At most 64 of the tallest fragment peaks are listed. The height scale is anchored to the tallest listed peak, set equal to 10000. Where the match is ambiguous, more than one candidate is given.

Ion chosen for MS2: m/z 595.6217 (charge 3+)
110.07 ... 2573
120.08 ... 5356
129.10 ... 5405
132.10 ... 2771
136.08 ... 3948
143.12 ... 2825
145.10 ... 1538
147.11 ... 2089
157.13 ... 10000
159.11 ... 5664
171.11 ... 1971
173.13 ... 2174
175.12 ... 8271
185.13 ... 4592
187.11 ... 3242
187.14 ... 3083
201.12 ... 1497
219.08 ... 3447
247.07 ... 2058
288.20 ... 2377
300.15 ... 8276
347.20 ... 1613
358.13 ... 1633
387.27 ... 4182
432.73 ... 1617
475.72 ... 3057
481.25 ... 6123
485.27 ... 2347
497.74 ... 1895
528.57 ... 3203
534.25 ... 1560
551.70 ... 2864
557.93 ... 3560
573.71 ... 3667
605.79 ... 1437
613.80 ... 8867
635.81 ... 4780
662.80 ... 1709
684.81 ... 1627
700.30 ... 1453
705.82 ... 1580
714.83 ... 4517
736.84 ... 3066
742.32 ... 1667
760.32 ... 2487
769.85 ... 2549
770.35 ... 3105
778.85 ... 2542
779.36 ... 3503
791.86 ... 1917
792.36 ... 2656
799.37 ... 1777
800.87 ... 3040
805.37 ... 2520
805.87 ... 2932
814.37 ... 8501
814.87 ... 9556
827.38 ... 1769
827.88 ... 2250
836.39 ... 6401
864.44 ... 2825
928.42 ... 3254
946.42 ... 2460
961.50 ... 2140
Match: unidentified

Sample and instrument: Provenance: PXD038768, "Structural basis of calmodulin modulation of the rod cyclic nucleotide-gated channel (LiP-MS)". Sample species: Bos taurus. Sample conditions: material: rod outer segment membranes. The digest was prepared with trypsin. MS2 spectra: HCD, acquired on Orbitrap Exploris 480.